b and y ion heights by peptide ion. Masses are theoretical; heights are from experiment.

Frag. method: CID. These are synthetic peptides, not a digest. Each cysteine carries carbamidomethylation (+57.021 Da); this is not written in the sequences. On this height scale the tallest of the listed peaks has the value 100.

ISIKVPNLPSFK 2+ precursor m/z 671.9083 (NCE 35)
201.123 1 b2+
294.181 3 y2+
314.207 4 b3+
353.200 1 y6++
381.213 2 y3+
401.727 1 y7++
433.279 1 b8++
442.302 17 b4+
451.261 1 y8++
478.266 30 y4+
525.321 5 b10++
541.371 51 b5+
591.350 3 y5+
638.424 2 b6+
705.393 2 y6+
752.466 2 b7+
802.446 100 y7+
865.551 8 b8+
901.514 32 y8+
962.603 1 b9+
1029.609 7 y9+
1049.635 1 b10+
1142.693 1 y10+
1196.704 1 b11+
1229.725 1 y11+

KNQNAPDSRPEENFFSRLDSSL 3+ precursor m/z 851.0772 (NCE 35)
243.127 1 b4++
243.145 1 b2+
306.166 1 y3+
327.172 1 b6++
371.204 1 b3+
389.209 1 y7++
421.193 1 y4+
428.201 2 b8++
462.743 1 y8++
485.247 1 b4+
506.252 1 b9++
534.277 1 y5+
536.277 1 y9++
554.778 1 b10++
556.284 2 b5+
593.299 1 y10++
619.300 1 b11++
653.337 1 b6+
683.821 1 b12++
690.378 1 y6+
722.341 1 y12++
740.842 8 b13++
768.363 22 b7+
777.410 3 y7+
814.377 2 b14++
855.396 1 b8+
887.911 1 b15++
892.434 100 y15++
924.479 2 y8+
931.427 1 b16++
949.948 1 y16++
998.474 28 y17++
1009.477 1 b17++
1011.497 1 b9+
1033.993 10 y18++
1071.547 1 y9+
1091.014 13 y19++
1108.549 1 b10+
1123.533 1 b19++
1155.043 8 y20++
1167.049 1 b20++
1185.590 2 y10+
1210.565 1 b21++
1212.065 32 y21++
1237.592 1 b11+
1314.632 2 y11+
1366.635 1 b12+
1443.675 1 y12+
1480.677 1 b13+
1540.728 2 y13+
1783.861 1 y15+
1861.846 1 b16+

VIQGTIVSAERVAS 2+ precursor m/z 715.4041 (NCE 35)
213.160 1 b2+
276.155 1 y3+
341.218 4 b3+
360.188 1 y7++
398.240 1 b4+
432.257 6 y4+
466.264 1 y9++
499.287 4 b5+
516.788 1 y10++
545.299 1 y11++
561.299 9 y5+
577.830 32 b11++
609.328 14 y12++
612.372 11 b6+
627.364 57 b12++
632.336 11 y6+
662.883 100 b13++
665.870 2 y13++
711.440 1 b7+
719.368 2 y7+
798.472 5 b8+
818.437 27 y8+
869.509 3 b9+
931.521 8 y9+
998.552 5 b10+
1032.568 2 y10+
1089.590 8 y11+
1154.653 10 b11+
1217.648 3 y12+
1253.721 9 b12+
1324.758 1 b13+
1330.733 1 y13+

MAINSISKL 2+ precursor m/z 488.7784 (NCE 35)
203.085 50 b2+
230.660 1 y4++
260.197 16 y2+
316.169 31 b3+
331.198 1 y6++
347.229 30 y3+
387.740 16 y7++
423.231 88 b8++
423.258 88 y8++
430.212 14 b4+
460.313 37 y4+
517.244 13 b5+
547.345 23 y5+
630.328 28 b6+
661.388 82 y6+
717.360 28 b7+
774.472 99 y7+
845.455 100 b8+
845.509 100 y8+